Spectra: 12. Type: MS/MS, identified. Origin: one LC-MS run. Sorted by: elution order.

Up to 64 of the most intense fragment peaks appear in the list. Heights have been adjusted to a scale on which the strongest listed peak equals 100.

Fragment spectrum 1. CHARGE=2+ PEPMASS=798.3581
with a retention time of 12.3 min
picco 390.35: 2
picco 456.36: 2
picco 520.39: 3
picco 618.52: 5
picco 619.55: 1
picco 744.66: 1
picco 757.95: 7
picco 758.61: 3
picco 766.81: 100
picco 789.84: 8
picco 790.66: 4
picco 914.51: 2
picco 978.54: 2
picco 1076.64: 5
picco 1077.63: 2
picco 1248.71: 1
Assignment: RTM[Oxidation]DTQNDVESAGR (strong)
Mods: oxidation on M3
Ion assignments: y4 (390.35), b4 (520.39), y6 (618.52), y6 13C (619.55), b8 (978.54), y10 (1076.64), b9 (1077.63)

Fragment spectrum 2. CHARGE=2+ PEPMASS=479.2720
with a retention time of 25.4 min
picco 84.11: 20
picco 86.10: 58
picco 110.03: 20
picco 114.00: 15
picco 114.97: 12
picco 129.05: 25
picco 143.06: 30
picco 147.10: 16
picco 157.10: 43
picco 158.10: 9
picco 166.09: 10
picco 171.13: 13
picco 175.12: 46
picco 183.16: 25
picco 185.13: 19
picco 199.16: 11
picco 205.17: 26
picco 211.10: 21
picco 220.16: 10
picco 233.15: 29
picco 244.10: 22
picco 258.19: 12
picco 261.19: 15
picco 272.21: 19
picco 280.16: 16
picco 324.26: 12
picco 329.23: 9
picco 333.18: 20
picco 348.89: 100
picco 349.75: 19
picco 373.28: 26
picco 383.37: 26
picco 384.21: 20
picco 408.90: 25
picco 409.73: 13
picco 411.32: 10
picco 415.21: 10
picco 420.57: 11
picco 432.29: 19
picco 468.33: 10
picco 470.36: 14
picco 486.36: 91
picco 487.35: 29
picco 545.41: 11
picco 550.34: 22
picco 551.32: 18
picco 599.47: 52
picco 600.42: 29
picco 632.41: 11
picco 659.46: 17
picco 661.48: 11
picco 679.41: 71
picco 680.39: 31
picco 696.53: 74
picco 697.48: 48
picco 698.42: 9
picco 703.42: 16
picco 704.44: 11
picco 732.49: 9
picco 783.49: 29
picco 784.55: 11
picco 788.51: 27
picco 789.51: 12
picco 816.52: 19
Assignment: SSSPLLTPR (very strong)
Mods: none
Ion assignments: L/I immonium (86.10), a2 (147.10), b2-H2O or y1-H2O (157.10), y1 or b2 (175.12), b3-H2O (244.10), y2 (272.21), y6(2+) (348.89), y3 (373.28), y4-H2O (468.33), prec-H2O(2+) (470.36), y4 (486.36), y4 13C (487.35), y5 (599.47), y6 (696.53), y7 or b8 (783.49)

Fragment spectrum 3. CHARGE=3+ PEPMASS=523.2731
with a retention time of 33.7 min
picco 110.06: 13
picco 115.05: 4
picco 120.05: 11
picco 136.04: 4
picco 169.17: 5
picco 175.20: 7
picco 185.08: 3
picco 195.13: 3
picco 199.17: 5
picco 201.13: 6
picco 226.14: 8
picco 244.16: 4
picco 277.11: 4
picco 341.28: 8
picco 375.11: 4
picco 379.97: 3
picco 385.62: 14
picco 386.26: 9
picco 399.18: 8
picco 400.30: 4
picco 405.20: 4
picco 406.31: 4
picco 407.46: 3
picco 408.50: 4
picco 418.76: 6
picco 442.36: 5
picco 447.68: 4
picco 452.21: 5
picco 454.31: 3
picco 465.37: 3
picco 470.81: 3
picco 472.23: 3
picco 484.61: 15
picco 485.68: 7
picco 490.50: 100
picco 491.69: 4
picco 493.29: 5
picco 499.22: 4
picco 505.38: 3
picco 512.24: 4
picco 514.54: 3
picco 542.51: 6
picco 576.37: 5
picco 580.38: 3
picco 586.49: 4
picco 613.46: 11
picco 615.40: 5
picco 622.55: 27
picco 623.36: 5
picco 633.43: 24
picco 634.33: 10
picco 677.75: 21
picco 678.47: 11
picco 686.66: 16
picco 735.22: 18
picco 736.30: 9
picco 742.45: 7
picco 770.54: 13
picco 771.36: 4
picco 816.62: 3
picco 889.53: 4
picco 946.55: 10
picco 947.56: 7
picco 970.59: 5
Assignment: VPQC[Carbamidomethyl]LSLHGSNSLR (very strong)
Mods: carbamidomethylation on C4
Ion assignments: H immonium (110.06), a2 (169.17), y1 (175.20), y7(2+) (385.62), y8(2+) (442.36), y13(3+) (490.50), y10(2+) (542.51), y5 (576.37), b5-H2O (580.38), y11-H2O(2+) (613.46), y6-H2O (615.40), y11(2+) (622.55), y6 (633.43), y6 13C (634.33), y12-H2O(2+) or y12-NH3(2+) (677.75), y12(2+) (686.66), y13(2+) (735.22), y7 (770.54), y7 13C (771.36), y9 (970.59)

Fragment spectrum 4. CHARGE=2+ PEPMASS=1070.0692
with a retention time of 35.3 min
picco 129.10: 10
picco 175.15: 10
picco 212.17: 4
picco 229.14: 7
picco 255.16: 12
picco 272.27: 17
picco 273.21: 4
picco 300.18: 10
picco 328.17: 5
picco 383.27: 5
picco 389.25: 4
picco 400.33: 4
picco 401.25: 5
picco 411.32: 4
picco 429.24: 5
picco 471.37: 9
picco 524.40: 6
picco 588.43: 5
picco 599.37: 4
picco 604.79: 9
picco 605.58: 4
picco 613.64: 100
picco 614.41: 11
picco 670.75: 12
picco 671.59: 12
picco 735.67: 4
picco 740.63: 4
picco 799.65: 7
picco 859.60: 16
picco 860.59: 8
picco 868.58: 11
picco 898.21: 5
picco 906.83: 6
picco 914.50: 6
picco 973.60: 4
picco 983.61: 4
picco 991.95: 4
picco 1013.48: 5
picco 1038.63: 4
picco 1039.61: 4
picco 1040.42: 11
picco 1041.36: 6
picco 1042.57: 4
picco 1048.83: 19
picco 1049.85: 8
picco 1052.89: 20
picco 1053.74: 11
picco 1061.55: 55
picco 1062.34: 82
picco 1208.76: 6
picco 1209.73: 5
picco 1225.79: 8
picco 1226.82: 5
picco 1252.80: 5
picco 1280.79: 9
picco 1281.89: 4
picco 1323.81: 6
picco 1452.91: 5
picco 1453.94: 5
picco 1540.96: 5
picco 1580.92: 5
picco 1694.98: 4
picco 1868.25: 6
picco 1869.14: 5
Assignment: GGGGVTLQEDRPLPYQAKPR (very strong)
Mods: none
Ion assignments: y1 (175.15), b4-NH3 (212.17), b4 (229.14), y2-NH3 (255.16), y2 (272.27), a5 (300.18), b5 (328.17), y3-NH3 (383.27), y3 (400.33), a6 (401.25), b6-H2O (411.32), b6 (429.24), y4 (471.37), b7-H2O (524.40), y5 (599.37), y10(2+) (613.64), y11(2+) (670.75), y12(2+) (735.67), y7 (859.60), y7 13C (860.59), y15(2+) (906.83), b10 (914.50), prec-H2O(2+) (1061.55), y10-NH3 (1208.76), y10-NH3 13C (1209.73), y10 (1225.79), y10 13C (1226.82), a13 (1252.80), b13 (1280.79), b13 13C (1281.89), y11-NH3 (1323.81), y12-NH3 (1452.91), b15 (1540.96), y13-NH3 (1580.92), b18 (1868.25), b18 13C (1869.14)

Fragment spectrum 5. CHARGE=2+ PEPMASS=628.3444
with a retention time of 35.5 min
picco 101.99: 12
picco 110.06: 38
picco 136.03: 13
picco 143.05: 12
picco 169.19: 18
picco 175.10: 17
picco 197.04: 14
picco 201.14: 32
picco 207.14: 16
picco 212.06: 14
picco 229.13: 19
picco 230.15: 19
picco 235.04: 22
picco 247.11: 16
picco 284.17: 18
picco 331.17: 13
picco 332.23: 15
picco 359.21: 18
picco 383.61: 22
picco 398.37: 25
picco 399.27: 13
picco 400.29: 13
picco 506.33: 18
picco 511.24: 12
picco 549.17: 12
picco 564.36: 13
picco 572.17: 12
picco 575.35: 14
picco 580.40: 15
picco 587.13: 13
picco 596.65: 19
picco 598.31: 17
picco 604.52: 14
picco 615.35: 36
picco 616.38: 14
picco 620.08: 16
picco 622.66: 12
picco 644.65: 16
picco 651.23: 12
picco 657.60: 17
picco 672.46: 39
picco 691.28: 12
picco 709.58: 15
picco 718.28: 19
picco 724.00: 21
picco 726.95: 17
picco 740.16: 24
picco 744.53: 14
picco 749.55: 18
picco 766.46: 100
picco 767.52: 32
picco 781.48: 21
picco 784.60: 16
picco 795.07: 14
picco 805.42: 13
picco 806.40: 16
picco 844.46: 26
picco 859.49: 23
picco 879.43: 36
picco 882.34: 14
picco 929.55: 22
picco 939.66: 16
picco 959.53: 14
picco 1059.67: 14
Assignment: AASFLPASLHNK (very strong)
Mods: none
Ion assignments: H immonium (110.06), b2 (143.05), b3-H2O (212.06), b3 (230.15), b4-H2O (359.21), y3 (398.37), y4 (511.24), y5-H2O (580.40), y5 (598.31), y7 (766.46), y7 13C (767.52), y8 (879.43)

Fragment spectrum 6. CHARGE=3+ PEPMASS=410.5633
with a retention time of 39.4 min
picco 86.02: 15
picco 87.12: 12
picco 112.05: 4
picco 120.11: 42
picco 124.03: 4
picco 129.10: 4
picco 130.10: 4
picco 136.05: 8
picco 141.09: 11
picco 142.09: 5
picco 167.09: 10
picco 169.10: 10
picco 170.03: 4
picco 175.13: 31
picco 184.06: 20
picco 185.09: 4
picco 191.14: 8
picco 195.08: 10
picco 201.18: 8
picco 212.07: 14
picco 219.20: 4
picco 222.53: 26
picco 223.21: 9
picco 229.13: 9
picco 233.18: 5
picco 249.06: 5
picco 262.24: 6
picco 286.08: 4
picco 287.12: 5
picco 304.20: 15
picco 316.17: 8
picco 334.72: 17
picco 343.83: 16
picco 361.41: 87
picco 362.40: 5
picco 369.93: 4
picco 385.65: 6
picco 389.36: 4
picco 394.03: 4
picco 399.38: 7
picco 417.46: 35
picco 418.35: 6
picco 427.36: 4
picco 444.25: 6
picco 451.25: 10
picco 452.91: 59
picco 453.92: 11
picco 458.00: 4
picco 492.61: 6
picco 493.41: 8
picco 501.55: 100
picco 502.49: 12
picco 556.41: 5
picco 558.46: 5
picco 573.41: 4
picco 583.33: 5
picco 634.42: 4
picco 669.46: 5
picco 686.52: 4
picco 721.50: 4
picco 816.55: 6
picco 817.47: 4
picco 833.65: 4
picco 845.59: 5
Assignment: NNPAFLELRR (very strong)
Mods: none
Ion assignments: L/I immonium (86.02), F immonium (120.11), y1 (175.13), a2 (201.18), b2-NH3 (212.07), y3(2+) (222.53), b2 (229.13), y8(3+) or y5-H2O(2+) (334.72), y5(2+) (343.83), y6(2+) (417.46), y7(2+) (452.91), y8(2+) (501.55), y9(2+) (558.46), y4 (573.41), y5 (686.52), y6 (833.65)

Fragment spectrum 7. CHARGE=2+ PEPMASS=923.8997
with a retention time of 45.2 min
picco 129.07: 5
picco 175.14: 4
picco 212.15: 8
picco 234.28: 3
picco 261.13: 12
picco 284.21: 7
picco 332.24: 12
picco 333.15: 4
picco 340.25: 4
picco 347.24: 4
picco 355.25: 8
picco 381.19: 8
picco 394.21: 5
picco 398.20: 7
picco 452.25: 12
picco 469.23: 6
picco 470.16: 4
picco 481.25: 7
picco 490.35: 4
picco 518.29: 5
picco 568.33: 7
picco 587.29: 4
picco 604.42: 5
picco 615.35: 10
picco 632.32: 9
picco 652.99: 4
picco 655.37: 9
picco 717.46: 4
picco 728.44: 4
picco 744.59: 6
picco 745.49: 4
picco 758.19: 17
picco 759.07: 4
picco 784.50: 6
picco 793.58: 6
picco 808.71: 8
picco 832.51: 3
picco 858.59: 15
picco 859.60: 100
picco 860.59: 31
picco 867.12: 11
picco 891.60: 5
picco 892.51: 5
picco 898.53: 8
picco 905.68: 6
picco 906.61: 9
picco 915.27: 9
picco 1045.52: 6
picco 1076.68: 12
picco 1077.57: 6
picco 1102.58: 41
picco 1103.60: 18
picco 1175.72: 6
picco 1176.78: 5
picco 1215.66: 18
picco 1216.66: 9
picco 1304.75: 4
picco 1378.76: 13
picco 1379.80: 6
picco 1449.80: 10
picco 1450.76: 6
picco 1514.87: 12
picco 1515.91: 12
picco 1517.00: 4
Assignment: NPGEAYIGFNESSSC[Carbamidomethyl]SK (very strong)
Mods: carbamidomethylation on C15
Ion assignments: b2 (212.15), y2 (234.28), b4-NH3 (381.19), y3 (394.21), b4 (398.20), b5-NH3 (452.25), b5 (469.23), y4 (481.25), y5 (568.33), a6 (604.42), b6-NH3 (615.35), b6 (632.32), y6 (655.37), a7 (717.46), b7-NH3 (728.44), b7 (745.49), y16(2+) (867.12), y8 (898.53), prec-H2O(2+) (915.27), y10 (1102.58), y10 13C (1103.60), b11-NH3 (1175.72), b11-NH3 13C (1176.78), y11 (1215.66), y11 13C (1216.66), y12 (1378.76), y12 13C (1379.80), y13 (1449.80), y13 13C (1450.76)

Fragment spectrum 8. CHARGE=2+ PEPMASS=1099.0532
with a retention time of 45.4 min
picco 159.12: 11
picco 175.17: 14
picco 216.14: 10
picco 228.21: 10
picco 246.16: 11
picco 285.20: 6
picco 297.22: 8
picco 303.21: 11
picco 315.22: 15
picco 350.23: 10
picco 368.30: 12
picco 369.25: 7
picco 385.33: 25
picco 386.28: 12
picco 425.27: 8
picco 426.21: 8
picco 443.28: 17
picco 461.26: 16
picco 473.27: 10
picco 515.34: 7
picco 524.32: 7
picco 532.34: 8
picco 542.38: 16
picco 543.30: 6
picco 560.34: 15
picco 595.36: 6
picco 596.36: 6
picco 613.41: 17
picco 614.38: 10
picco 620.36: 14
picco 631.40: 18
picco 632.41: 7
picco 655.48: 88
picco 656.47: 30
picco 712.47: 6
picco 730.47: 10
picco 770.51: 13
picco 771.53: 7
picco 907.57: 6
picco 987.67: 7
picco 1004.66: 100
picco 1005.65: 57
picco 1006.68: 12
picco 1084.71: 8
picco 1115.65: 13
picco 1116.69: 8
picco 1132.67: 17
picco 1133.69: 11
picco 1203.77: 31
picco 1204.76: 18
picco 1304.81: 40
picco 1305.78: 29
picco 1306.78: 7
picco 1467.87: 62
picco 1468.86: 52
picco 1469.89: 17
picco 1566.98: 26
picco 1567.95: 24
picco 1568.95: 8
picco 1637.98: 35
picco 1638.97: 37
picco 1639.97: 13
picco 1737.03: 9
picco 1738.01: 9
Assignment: SASSQVAVYTAQPHDGGGVPLR (very strong)
Mods: none
Ion assignments: b2 (159.12), y1 (175.17), b3-H2O (228.21), b3 (246.16), b4-H2O (315.22), y3-NH3 (368.30), y3 (385.33), b5-H2O (443.28), b5 (461.26), y5-NH3 (524.32), a6 (532.34), b6-H2O (542.38), b6 (560.34), b7-H2O (613.41), b7 (631.40), b7 13C (632.41), y7 (655.48), y7 13C (656.47), b8-H2O (712.47), b8 (730.47), y8 (770.51), y8 13C (771.53), y9 (907.57), y10-NH3 (987.67), y10 (1004.66), y10 13C (1005.65), y11-NH3 (1115.65), y11-NH3 13C (1116.69), y11 (1132.67), y11 13C (1133.69), y12 (1203.77), y12 13C (1204.76), y13 (1304.81), y13 13C (1305.78), y14 (1467.87), y14 13C (1468.86), y15 (1566.98), y15 13C (1567.95), y16 (1637.98), y16 13C (1638.97), y17 (1737.03), y17 13C (1738.01)

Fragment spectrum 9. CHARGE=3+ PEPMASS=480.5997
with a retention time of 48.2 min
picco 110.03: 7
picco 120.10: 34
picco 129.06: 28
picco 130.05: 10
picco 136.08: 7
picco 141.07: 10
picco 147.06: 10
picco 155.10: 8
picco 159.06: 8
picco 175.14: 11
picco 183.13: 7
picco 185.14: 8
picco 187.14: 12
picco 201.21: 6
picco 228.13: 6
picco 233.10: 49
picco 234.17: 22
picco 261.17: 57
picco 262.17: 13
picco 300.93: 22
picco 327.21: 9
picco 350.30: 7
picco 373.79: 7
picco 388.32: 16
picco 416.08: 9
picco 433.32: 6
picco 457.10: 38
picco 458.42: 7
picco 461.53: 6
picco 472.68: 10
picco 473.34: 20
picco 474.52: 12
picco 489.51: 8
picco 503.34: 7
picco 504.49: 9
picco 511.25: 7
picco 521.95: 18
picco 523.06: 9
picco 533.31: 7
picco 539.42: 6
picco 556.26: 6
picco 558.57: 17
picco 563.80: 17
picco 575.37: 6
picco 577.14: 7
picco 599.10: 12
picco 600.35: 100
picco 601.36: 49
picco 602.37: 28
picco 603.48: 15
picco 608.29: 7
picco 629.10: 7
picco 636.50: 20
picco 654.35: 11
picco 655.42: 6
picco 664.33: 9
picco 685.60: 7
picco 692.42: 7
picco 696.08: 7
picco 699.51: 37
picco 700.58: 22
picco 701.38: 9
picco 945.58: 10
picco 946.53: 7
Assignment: APGVAVDDLEGLRK (strong)
Mods: none
Ion assignments: y1-H2O (129.06), a2 (141.07), y1 (147.06), y7(2+) or y3 (416.08), y13(3+) (457.10), y4 or y8(2+) (473.34), y10(2+) (558.57), y12(2+) (636.50), y8 (945.58), y8 13C (946.53)

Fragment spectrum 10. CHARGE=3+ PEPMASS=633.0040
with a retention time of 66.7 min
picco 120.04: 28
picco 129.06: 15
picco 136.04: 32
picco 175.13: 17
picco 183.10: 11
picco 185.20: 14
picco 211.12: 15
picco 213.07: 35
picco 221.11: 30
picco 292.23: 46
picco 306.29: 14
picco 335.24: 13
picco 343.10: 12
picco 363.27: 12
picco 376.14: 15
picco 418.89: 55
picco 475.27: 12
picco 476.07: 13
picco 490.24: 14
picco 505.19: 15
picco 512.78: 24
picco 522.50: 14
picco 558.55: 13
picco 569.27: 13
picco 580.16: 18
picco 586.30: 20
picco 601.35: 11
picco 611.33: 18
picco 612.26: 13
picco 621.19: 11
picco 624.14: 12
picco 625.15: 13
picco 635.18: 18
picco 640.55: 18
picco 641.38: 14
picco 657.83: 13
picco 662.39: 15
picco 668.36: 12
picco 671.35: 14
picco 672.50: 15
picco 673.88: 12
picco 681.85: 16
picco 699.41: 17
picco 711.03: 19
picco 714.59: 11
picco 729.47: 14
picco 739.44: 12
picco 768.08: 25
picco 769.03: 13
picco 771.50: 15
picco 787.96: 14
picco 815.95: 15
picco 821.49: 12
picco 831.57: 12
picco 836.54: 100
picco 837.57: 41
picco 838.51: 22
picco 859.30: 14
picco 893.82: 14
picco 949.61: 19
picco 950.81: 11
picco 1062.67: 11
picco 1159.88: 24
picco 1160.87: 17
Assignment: YGAAPDYPLLPVASHAVR (very strong)
Mods: none
Ion assignments: Y immonium (136.04), y1 (175.13), b2 (221.11), b3 (292.23), a4 (335.24), b4 (363.27), y8(2+) (418.89), b10-H2O(2+) (522.50), y5 (569.27), y6 (640.55), b14-H2O(2+) (699.41), y7 (739.44), y14(2+) or b15-H2O(2+) (768.08), y8 (836.54), y8 13C (837.57), y9 (949.61), y10 (1062.67), y11 (1159.88), y11 13C (1160.87)

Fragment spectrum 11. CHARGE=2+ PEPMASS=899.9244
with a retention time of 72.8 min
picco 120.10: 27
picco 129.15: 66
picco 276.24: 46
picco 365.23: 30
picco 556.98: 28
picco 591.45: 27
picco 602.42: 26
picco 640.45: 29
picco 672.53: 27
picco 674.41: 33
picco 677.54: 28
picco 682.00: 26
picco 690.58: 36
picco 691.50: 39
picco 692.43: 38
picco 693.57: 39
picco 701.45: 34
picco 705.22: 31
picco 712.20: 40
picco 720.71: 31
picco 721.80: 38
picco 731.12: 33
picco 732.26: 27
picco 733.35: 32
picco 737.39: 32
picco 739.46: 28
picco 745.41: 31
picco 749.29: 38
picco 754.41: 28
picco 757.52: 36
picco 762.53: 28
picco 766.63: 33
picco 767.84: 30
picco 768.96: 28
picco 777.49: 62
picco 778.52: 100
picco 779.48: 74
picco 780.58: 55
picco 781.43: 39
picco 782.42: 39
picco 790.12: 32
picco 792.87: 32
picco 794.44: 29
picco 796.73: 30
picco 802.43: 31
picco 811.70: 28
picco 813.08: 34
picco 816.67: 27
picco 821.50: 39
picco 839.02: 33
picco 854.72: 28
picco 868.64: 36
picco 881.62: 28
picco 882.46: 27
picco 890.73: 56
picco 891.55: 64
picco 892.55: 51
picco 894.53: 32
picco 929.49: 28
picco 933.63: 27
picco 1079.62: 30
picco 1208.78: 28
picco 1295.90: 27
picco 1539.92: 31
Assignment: MKDTDTEEELIEAFK (strong)
Mods: none
Ion assignments: F immonium (120.10), y1-H2O (129.15), y2-H2O (276.24), y3 (365.23), b5 (591.45), b6-H2O (674.41), b7 (821.50), prec-H2O(2+) (890.73), b9 (1079.62), y10 (1208.78), y13 (1539.92)

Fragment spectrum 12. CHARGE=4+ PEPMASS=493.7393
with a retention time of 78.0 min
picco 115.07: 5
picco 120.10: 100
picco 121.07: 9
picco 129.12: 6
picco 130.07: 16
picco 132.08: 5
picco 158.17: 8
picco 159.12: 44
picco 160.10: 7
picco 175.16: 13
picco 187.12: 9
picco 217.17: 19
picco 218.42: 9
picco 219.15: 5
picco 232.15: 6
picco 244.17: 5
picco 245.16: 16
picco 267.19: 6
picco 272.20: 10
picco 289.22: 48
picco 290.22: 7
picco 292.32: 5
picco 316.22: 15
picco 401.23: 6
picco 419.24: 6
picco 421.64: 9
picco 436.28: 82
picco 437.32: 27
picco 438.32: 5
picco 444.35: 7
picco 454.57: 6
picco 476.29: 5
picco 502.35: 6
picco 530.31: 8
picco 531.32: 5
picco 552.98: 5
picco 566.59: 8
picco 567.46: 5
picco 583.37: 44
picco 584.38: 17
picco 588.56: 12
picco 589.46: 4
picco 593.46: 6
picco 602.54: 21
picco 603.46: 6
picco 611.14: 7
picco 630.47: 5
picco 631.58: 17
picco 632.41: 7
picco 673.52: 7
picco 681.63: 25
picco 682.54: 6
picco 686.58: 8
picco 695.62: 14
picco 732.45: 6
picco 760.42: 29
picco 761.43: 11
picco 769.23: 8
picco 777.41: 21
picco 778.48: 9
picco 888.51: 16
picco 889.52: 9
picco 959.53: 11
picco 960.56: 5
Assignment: RDEETEKPFAWFFGGR (very strong)
Mods: none
Ion assignments: F immonium (120.10), a1 (129.12), y1-NH3 (158.17), W immonium (159.12), y1 (175.16), y2 (232.15), a2 (244.17), b2 (272.20), y3 (289.22), y5(2+) (292.32), b5(2+) (316.22), b3 (401.23), y4-NH3 (419.24), y4 (436.28), y4 13C (437.32), b4 (530.31), y5 (583.37), y5 13C (584.38), b10(2+) (602.54), b11-H2O(2+) (686.58), b11(2+) (695.62), b6 (760.42), b6 13C (761.43), y13-H2O(2+) (777.41), b7 (888.51), b7 13C (889.52)

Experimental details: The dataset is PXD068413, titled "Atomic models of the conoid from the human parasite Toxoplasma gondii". The sample analysed here came from Toxoplasma gondii. Proteolysis: trypsin. Data were collected on Orbitrap Eclipse. Fragments were measured at unit resolution, so match them within 0.5 m/z.